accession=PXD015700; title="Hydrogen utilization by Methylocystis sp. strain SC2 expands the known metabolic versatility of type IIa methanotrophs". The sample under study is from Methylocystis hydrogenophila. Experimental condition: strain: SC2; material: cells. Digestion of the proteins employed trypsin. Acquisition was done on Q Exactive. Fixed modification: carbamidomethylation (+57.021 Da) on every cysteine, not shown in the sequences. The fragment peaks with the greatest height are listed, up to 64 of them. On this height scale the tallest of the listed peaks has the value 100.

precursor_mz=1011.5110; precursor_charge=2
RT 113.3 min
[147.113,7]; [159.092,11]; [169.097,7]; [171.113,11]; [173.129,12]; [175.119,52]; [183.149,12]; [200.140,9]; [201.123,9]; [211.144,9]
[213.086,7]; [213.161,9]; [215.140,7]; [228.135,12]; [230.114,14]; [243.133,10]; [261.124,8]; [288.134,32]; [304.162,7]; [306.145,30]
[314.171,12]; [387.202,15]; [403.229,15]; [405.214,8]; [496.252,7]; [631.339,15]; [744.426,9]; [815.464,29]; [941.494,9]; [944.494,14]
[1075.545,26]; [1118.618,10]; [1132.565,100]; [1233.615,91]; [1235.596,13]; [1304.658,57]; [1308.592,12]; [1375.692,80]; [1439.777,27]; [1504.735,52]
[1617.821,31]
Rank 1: GFTVLEAATGMEALEVVER, confident
Chemical formula: C88H144N22O30S
Precursor error: -3.2 ppm
Backbone bonds with an ion: 14 of 18
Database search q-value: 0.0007
Precursor neutral mass: 2021.007 Da
Residues whose order the peaks leave open: G1-T3, M11-E12, E15-V16
Annotated peaks: 173.129 is internal TV-CO, 175.119 is y1, 201.123 is internal TV, 213.161 is internal VL, 215.140 is internal LE-CO, 230.114 is internal ATG, 243.133 is internal LE, 288.134 is b3-H2O, 304.162 is y2, 306.145 is b3, 314.171 is internal LEA, 387.202 is b4-H2O, 403.229 is y3, 405.214 is b4, 631.339 is y5, 744.426 is y6, 815.464 is y7, 1075.545 is y9, 1132.565 is y10, 1233.615 is y11, 1304.658 is y12, 1375.692 is y13, 1504.735 is y14, 1617.821 is y15